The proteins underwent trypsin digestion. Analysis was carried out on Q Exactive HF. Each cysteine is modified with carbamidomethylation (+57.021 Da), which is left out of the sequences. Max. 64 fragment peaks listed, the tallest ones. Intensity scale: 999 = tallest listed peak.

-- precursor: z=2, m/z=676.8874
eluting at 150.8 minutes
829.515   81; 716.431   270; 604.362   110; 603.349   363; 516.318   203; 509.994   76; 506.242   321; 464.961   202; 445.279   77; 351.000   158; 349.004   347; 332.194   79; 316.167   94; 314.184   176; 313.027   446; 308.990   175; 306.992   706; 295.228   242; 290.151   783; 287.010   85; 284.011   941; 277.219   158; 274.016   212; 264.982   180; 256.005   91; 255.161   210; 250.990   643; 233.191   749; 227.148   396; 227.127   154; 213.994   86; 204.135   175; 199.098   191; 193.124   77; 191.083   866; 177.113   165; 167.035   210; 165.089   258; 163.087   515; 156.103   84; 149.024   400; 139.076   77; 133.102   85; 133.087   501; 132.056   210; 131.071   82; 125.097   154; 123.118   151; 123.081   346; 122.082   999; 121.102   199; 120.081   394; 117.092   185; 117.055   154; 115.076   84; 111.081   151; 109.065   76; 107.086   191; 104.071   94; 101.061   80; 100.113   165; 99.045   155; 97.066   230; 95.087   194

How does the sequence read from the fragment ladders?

Precursor (2+) at m/z 676.8874: neutral mass 1351.760 Da.

Series: y; read from: C-terminus; start: water plus a proton (19.018):
y2 204.135: +185.117 = a mass that would fit G + K
y3 332.194: +128.059 = Q
y4 445.279: +113.085 = L/I
y5 516.318: +71.039 = A
y6 603.349: +87.031 = S
y7 716.431: +113.082 = L/I
y8 829.515: +113.084 = L/I
How far from the last y ion to MH+? 523.25 = unidentified residues

b ladder from the N-terminus, baseline proton = 1.007:
b1 191.083: +190.076 = F with the terminal +43.01
b2 290.151: +99.068 = V

From b 290.151, y 829.515 and the neutral mass: 234.11 = a mass that would fit A + Y, or F + S, or H + P

That gives (+43.01)-FV[gap 234.11]LLSALQ[gap 185.117]; these steps do not settle the rest. L stands for leucine or isoleucine, which have the same mass.

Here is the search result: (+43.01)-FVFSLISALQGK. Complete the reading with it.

234.11: FS, 234.100 by calculation
185.117: GK, 185.116 by calculation
The whole peptide comes to 1351.750 Da, against 1351.760 measured.

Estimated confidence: fairly high
Peak identities: 204.135 is y(2) +GK | 332.194 is y(3) +Q | 445.279 is y(4) +L | 516.318 is y(5) +A | 603.349 is y(6) +S | 716.431 is y(7) +I | 829.515 is y(8) +L | 191.083 is b(1) +(+43.01)-F | 290.151 is b(2) +V | 314.184 is y(3)-18 | 506.242 is b(4)-18 | 163.087 is a(1) | 120.081 is imm. F